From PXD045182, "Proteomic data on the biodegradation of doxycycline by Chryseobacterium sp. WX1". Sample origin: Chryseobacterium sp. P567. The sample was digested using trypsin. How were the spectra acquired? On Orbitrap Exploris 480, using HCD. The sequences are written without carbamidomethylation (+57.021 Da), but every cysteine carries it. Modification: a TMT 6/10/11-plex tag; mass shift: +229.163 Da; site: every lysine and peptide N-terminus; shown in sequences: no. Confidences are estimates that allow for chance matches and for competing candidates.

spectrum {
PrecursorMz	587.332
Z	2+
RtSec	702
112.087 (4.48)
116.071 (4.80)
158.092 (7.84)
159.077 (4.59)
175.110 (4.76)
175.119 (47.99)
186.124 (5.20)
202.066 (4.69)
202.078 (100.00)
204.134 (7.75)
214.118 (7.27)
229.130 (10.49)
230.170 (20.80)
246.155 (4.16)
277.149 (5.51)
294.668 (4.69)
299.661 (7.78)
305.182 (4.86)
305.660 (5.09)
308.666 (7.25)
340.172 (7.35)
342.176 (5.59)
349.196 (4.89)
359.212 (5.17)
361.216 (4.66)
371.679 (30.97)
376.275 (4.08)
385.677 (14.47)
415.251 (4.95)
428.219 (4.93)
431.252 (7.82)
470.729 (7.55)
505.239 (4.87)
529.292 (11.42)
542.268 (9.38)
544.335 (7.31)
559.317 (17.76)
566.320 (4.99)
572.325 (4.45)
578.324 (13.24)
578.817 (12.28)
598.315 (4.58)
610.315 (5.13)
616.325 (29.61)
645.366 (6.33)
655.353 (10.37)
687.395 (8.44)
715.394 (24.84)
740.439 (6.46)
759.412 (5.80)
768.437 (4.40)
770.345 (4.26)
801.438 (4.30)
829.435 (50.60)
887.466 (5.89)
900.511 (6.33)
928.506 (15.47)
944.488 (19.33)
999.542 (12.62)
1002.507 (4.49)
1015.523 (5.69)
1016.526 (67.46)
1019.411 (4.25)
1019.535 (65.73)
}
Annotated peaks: R-NH3 immonium (112.087), y1-NH3+ (158.092), y1+ (175.119), y2-NH3+ (229.130), intact tag (230.170), y2+ (246.155), b2+ (415.251), b3+ (529.292), precursor-H2O++ (578.324), precursor-NH3++ (578.817), b4-H2O+ (598.315), b4+ (616.325), y6+ (645.366), a5+ (687.395), b5+ (715.394), y7+ (759.412), a6+ (801.438), b6+ (829.435), y8+ (887.466), a7+ (900.511), b7+ (928.506), b8+ (999.542)
Interpretation: GQNSVNVAR
How sure: very strong, 99%
Matched intensity: 38% | Backbone bonds with an ion: 8 of 8 | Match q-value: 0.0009 | Precursor neutral mass: 1172.649 Da | Termini: one end was not made by the enzyme | Residues whose order the peaks leave open: none